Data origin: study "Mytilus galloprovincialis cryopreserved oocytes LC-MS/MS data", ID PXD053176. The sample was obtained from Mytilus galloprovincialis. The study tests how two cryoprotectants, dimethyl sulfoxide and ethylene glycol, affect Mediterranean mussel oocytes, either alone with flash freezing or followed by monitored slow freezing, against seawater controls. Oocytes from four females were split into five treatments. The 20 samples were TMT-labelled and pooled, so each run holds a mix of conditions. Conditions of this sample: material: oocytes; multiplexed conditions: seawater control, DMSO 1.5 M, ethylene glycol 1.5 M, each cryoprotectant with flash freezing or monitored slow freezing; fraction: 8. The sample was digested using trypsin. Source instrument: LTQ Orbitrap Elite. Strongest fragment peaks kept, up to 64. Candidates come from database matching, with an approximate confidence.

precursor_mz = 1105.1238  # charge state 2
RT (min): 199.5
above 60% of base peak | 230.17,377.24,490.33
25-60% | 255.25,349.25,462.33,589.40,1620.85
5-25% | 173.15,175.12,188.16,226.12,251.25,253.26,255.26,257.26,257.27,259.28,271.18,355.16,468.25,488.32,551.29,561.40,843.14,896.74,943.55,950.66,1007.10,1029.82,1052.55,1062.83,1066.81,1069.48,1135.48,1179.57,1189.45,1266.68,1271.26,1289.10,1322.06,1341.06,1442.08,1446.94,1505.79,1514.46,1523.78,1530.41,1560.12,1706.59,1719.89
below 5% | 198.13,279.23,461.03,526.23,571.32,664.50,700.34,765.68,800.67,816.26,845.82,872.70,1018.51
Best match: (+229.16)-FLVPQELTMSQFASIIR - 0.99
Molecular formula: C99[13C]4H166N23[15N]O27S | Calculated monoisotopic mass: 2208.2180 Da | Explained intensity: 62% | Bonds covered: 8 of 16 | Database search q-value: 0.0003 | Source protein: Microtubule-associated protein 1 light chain (MGAL_10B024549, A0A8B6EQU4) | Protein positions: 60-76 | Residues the ladder does not order: Q5-E6, L7-T8, M9-A13, S14-I16
Peak annotations: 175.12 = y1; 488.32 = y4; 1052.55 = y9; 1266.68 = y11; 1523.78 = y13; 1620.85 = y14; 377.24 = b1; 490.33 = b2; 589.40 = b3; 943.55 = b6; 271.18 = y2-NH3; 1505.79 = y13-H2O; 349.25 = a1; 462.33 = a2; 561.40 = a3; 198.13 = int(PQ-CO); 226.12 = int(PQ); 355.16 = int(PQE); 468.25 = int(PQEL); 700.34 = int(PQELTM); 230.17 = whole tag